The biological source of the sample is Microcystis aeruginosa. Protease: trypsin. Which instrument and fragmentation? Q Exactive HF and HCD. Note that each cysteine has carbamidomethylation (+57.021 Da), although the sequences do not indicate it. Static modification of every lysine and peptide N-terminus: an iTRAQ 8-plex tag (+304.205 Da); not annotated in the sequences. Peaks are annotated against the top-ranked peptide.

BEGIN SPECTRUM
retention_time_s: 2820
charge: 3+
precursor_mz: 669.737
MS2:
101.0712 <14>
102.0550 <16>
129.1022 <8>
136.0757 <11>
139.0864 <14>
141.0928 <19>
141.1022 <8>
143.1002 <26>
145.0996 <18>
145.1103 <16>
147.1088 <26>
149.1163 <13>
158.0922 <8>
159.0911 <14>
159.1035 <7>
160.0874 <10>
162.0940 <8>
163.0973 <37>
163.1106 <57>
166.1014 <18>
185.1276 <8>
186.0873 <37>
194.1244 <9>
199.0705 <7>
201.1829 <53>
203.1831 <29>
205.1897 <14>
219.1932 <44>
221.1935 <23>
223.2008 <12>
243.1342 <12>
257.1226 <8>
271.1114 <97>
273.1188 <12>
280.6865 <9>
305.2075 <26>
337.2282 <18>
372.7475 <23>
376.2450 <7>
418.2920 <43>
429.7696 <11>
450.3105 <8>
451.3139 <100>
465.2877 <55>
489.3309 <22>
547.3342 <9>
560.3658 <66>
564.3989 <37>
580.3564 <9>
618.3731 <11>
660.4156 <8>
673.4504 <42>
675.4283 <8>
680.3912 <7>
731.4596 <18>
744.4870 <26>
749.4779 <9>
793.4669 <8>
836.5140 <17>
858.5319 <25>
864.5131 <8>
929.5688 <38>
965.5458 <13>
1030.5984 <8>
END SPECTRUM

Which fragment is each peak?
mz,ion
451.3139,y1+
564.3989,y2+
749.4779,y4+
836.5140,y5+
965.5458,y6+
418.2920,b1+
489.3309,b2+
560.3658,b3+
673.4504,b4+
744.4870,b5+
858.5319,b6+
929.5688,b7+
675.4283,y3-NH3+
257.1226,int(ANA)
273.1188,int(SGQ)
101.0712,immonium Q
102.0550,immonium E

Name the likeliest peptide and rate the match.
IAAIANAIESGQLK
P(correct): 0.99

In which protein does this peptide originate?
Phosphoglucomutase/phosphomannomutase (MAE_44300, B0JTE9), residues 172 to 185.

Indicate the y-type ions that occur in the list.
y1, y2, y4, y5 and y6.

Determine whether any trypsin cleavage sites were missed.
None were missed.

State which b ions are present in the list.
b1, b2, b3, b4, b5, b6 and b7.